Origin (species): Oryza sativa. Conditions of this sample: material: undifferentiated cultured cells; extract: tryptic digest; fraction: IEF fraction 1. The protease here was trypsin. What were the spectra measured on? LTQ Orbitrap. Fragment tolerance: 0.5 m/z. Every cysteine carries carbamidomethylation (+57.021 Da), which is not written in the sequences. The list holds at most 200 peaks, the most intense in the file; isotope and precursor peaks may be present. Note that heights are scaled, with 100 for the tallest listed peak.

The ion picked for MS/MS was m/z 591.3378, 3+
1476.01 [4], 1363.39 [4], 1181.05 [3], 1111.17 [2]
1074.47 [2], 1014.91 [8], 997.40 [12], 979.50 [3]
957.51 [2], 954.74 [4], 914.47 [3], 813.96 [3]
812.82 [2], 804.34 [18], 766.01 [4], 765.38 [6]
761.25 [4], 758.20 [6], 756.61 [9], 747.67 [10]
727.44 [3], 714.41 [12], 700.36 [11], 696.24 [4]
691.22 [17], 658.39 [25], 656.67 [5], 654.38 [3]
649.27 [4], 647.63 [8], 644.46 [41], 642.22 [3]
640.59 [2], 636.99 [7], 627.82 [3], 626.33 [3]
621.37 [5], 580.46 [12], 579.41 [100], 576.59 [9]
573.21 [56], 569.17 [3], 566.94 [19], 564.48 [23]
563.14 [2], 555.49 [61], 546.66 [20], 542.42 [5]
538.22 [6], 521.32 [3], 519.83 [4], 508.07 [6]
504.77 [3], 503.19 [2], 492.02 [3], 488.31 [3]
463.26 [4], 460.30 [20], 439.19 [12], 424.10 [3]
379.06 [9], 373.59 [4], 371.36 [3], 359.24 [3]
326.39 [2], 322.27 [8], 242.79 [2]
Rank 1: ELTLQEAETIALSILK - 99%
Calculated monoisotopic mass: 1770.9979 Da
Mass error: -3.6 ppm
Share of listed intensity explained: 41%
Bonds covered: 8 of 15
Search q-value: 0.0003
Protein: Proteasome subunit alpha type-5 (PAE1, Q9LSU1)
Location: 186-201
Precursor neutral mass: 1770.992 Da
Stretches of unproven order: E1-L2, T3-L4, Q5-E6, A7-E8, T9-I10, I14-K16
Fragment annotation: 555.49 [y(5)-H2O or b(10)-H2O++], 573.21 [y(5)], 644.46 [y(6)], 658.39 [y(12)++], 460.30 [y(4)], 804.34 [b(15)-H2O++], 439.19 [b(4)-H2O], 997.40 [b(9)-H2O], 714.41 [b(6)], 700.36 [b(13)++], 765.38 [y(14)++], 914.47 [b(8)]